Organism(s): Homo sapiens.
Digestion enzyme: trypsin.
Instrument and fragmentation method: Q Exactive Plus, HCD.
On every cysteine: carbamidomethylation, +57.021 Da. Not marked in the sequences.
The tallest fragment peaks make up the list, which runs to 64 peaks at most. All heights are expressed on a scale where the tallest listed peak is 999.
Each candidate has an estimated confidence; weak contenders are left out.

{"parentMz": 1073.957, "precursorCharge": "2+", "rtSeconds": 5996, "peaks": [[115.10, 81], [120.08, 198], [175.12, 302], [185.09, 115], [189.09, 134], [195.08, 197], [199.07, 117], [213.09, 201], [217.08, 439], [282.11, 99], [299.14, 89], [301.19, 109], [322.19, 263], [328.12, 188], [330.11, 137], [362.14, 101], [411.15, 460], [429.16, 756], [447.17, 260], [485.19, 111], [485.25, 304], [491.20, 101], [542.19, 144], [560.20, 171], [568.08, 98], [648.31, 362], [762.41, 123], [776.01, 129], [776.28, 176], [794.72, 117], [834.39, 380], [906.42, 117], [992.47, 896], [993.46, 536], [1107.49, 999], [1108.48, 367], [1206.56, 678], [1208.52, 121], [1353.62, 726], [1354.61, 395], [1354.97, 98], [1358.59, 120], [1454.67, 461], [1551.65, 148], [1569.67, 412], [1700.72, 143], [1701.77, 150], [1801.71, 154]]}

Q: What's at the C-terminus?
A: Arginine, R.

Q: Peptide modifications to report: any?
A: No, nothing to report.

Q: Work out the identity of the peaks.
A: y1 +R at 175.12, y2 +F at 322.19, y3 +Y at 485.25, y4 +Y at 648.31, y5 +W at 834.39, y7 +SA at 992.47, y8 +D at 1107.49, y9 +V at 1206.56, y10 +F at 1353.62, y11 +T at 1454.67, y13 +MD at 1700.72, b4 at 447.17, b2-H2O at 213.09, b3-H2O at 328.12, b4-H2O at 429.16, b5-H2O at 560.20, b7-H2O at 776.28, internal TD-CO at 189.09, internal TD-H2O at 199.07, internal TD at 217.08, imm(F) at 120.08

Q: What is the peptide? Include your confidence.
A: ETDTMDTFVDSAWYYFR
Certainty: 0.99

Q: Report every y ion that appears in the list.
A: y1, y2, y3, y4, y5, y7, y8, y9, y10, y11 and y13.

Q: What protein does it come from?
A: Leucine--tRNA ligase, mitochondrial (LARS2, Q15031), residues 516 to 532.

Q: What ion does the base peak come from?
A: m/z 1107.49 is assigned as y8, that is, the last 8 residues (DSAWYYFR), charge 1+.